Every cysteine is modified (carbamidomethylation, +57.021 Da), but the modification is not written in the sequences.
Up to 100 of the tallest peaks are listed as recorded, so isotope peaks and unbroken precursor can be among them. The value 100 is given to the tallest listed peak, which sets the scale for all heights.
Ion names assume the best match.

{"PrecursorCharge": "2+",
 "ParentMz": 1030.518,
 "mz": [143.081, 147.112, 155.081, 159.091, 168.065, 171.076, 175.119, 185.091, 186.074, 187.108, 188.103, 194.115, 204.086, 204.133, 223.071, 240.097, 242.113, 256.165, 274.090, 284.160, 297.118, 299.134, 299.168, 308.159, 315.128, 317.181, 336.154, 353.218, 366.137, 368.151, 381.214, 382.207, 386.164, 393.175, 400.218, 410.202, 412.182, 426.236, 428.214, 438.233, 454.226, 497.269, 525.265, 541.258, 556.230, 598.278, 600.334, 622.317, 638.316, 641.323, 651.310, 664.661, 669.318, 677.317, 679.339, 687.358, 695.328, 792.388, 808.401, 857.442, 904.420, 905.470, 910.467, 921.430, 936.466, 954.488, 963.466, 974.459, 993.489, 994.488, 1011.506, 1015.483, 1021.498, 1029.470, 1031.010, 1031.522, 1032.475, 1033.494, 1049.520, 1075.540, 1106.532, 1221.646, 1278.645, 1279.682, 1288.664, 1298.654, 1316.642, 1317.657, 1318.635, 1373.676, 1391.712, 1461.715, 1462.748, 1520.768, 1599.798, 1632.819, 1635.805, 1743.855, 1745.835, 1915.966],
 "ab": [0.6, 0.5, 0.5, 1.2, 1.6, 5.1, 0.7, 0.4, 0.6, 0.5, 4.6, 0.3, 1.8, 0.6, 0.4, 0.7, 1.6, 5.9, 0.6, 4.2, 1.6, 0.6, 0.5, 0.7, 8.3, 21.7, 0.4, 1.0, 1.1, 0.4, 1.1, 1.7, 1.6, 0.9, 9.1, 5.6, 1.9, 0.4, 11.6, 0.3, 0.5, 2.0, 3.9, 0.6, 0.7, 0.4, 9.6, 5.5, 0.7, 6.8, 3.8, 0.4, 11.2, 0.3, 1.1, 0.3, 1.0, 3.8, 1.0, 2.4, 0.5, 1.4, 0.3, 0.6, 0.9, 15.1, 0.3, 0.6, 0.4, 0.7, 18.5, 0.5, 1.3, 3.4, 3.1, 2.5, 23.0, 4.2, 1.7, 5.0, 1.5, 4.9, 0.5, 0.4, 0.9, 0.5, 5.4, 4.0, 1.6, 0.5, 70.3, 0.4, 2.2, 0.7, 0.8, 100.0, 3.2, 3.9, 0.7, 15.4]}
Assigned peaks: 147.112 y1; 204.133 y2; 317.181 y3; 600.334 y6; 687.358 y7; 857.442 y9; 954.488 y10; 1011.506 y11; 1221.646 y13; 1391.712 y15; 1462.748 y16; 1632.819 y18; 1915.966 y21; 315.128 b4; 428.214 b5; 541.258 b6; 598.278 b7; 669.318 b8; 1049.520 b12; 1106.532 b13; 1316.642 b15; 1373.676 b16; 1743.855 b20; 187.108 y2-NH3; 299.168 y3-H2O; 936.466 y10-H2O; 993.489 y11-H2O; 994.488 y11-NH3; 808.401 y18-NH3++; 240.097 b3-H2O; 297.118 b4-H2O; 410.202 b5-H2O; 651.310 b8-H2O; 400.218 a5; 641.323 a8; 1021.498 parent-H2O++; 143.081 int P[Oxidation]G-CO; 155.081 int GP; 171.076 int P[Oxidation]G; 185.091 int AP[Oxidation]; 242.113 int P[Oxidation]GA; 284.160 int P[Oxidation]GI; 299.134 int GAP[Oxidation]G; 381.214 int P[Oxidation]GPI; 412.182 int P[Oxidation]GAP[Oxidation]G; 438.233 int P[Oxidation]GPIG; 454.226 int P[Oxidation]GIP[Oxidation]G; 525.265 int P[Oxidation]GIP[Oxidation]GA
Best candidate: GSP[Oxidation]GIP[Oxidation]GAP[Oxidation]GPIGPP[Oxidation]GSP[Oxidation]GLP[Oxidation]GK [65%]
Measured neutral mass: 2059.021 Da

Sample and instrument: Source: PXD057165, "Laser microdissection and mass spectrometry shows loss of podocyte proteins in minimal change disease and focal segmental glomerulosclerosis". Sampled organism(s): Homo sapiens. Sample conditions: material: kidney glomeruli (laser-microdissected, FFPE biopsy); clinical group: membranous nephropathy. The sample was digested using trypsin. Mass spectrometer used: Q Exactive.